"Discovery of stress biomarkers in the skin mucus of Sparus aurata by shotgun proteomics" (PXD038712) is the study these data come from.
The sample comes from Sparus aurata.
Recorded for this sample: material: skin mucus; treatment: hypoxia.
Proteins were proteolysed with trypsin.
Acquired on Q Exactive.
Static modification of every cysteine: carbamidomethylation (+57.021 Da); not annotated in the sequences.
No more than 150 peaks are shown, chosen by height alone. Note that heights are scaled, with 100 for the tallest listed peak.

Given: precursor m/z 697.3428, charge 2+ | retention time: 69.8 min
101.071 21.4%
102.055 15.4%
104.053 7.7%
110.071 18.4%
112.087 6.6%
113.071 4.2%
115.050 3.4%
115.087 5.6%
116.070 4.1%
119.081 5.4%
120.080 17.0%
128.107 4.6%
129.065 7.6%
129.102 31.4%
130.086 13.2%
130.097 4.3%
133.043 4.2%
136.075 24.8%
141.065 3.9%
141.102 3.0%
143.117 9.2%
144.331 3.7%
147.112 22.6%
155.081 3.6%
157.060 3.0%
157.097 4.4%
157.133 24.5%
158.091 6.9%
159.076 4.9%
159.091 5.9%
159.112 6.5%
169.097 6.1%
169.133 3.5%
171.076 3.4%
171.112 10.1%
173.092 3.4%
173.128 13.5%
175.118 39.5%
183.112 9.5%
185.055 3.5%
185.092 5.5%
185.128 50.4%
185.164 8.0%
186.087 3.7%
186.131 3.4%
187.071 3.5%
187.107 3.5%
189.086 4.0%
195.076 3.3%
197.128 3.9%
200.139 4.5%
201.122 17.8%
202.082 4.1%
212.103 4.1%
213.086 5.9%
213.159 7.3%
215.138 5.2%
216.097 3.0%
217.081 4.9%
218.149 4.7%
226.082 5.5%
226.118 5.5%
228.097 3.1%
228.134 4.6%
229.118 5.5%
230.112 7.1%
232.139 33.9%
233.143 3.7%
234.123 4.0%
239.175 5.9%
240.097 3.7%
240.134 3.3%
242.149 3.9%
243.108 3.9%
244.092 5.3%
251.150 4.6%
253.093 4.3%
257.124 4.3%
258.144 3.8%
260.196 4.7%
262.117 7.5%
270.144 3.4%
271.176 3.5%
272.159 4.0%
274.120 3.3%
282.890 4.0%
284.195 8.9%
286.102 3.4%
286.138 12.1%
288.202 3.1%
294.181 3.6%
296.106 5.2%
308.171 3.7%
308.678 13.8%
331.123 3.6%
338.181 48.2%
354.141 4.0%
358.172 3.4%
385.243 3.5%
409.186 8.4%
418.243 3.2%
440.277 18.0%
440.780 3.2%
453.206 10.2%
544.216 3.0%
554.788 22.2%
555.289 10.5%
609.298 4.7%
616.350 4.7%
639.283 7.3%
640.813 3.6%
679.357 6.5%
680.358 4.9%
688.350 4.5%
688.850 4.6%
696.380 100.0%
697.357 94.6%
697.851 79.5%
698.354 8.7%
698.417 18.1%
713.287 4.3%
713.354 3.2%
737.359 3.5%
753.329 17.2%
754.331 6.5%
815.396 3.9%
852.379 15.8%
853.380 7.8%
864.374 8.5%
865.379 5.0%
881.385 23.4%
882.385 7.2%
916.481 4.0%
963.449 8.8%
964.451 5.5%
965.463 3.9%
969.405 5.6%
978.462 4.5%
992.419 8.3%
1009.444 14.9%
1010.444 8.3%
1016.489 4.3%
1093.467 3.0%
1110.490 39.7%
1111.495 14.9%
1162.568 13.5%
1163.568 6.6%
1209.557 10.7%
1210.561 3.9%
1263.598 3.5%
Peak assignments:
imm. Q 101.071
imm. R-NH3 112.087
imm. Y 136.075
a(2) 157.133
y(1)-NH3 158.091
imm. W 159.091
y(1) 175.118
b(2) 185.128
b(2) isotope 186.131
internal AVT 272.159
b(3) 284.195
y(2) 338.181
internal TQQ 358.172
b(4) 385.243
y(3) 453.206
internal QNWD 544.216
y(4) 639.283
y(5) 753.329
y(5) isotope 754.331
y(6) 881.385
y(6) isotope 882.385
y(7)-NH3 992.419
y(7) 1009.444
y(7) isotope 1010.444
y(8)-NH3 1093.467
y(8) 1110.490
y(8) isotope 1111.495
y(9) 1209.557
y(9) isotope 1210.561
Interpretation: LAVTQQNWDYR - 90%
PTMs: none | Elemental formula: C62H92N18O19 | Error: -5.4 ppm | Intensity explained: 29% | Bonds covered: 9 of 10 | Protein match: DDB1- and CUL4-associated factor 11 (DCAF11, A0A671VPV0) | Residues: 420-430 | Observed mass: 1392.671 Da | Residues the ladder does not order: L1-A2